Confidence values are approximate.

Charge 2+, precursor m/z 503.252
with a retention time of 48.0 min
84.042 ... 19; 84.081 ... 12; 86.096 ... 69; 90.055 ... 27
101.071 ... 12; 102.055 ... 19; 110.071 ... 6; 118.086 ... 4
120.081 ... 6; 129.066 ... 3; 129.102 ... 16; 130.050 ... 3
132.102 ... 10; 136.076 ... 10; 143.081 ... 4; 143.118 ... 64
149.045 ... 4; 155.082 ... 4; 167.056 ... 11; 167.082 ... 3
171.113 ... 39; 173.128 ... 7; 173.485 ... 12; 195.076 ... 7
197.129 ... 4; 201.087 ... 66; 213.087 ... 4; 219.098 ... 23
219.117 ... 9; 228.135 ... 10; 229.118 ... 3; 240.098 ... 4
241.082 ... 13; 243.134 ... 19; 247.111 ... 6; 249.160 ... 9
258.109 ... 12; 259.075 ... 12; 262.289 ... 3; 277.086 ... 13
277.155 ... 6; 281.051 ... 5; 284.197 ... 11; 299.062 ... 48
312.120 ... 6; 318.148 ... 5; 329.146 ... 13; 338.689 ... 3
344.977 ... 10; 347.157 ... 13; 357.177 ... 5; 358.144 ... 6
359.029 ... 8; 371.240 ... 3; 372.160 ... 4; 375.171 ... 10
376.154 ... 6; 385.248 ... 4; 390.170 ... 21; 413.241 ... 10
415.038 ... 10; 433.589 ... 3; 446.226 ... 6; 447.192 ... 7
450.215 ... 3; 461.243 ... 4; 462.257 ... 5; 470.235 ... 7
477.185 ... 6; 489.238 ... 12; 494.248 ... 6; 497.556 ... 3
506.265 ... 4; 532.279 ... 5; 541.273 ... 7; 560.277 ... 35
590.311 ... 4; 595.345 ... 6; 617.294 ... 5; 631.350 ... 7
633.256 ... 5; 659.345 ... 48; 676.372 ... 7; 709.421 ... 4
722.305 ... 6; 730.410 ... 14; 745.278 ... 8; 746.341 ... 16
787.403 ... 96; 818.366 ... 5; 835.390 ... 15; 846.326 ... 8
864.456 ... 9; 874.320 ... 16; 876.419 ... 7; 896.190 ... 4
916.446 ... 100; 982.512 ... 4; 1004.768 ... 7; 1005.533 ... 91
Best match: AVIEM[Oxidation]VQEA
Probability correct: 99%
Lower-ranked matches: none in contention
Modifications: oxidation on M5; Elemental formula: C42H72N10O16S; Theoretical neutral mass: 1004.4848 Da; Matched intensity: 61%; Bond coverage: 7 of 8; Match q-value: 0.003; From protein: Aprataxin (APTX, Q7Z2E3); Order taken from the database: A1-V2
Peak annotations: 86.10 imm. L/I, 90.06 y1, 101.07 imm. Q, 102.06 imm. E, 143.12 a2, 171.11 b2, 201.09 y2-H2O, 219.10 y2, 219.12 int(M[Oxidation]V-CO), 228.14 int(VQ), 240.10 int(QE-H2O), 243.13 int(IE), 247.11 int(M[Oxidation]V), 258.11 int(QE), 259.08 int(EM[Oxidation]-H2O), 277.09 int(EM[Oxidation]), 284.20 b3, 329.15 y3-H2O, 347.16 y3, 357.18 int(VQE), 358.14 int(EM[Oxidation]V-H2O), 372.16 int(IEM[Oxidation]-H2O), 375.17 int(M[Oxidation]VQ), 376.15 int(EM[Oxidation]V), 385.25 a4, 390.17 int(IEM[Oxidation]), 413.24 b4, 446.23 y4, 489.24 int(VIEM[Oxidation]), 494.25 p-H2O++, 532.28 a5, 560.28 b5, 595.35 b6-CH4SO, 631.35 a6, 659.35 b6, 722.31 y6, 787.40 b7, 818.37 y7-NH3, 835.39 y7, 916.45 b8

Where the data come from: Organism: Homo sapiens. Recorded for this sample: run type: fraction series; strain: SK-N-MC expressing HLA-A*02:01; material: cells; health: Ewing sarcoma; treatment: untreated; extract: HLA class I peptides (bb7.2 immunoprecipitation); fraction: 8. The peptides were measured without protease digestion. Data acquired on Orbitrap Fusion.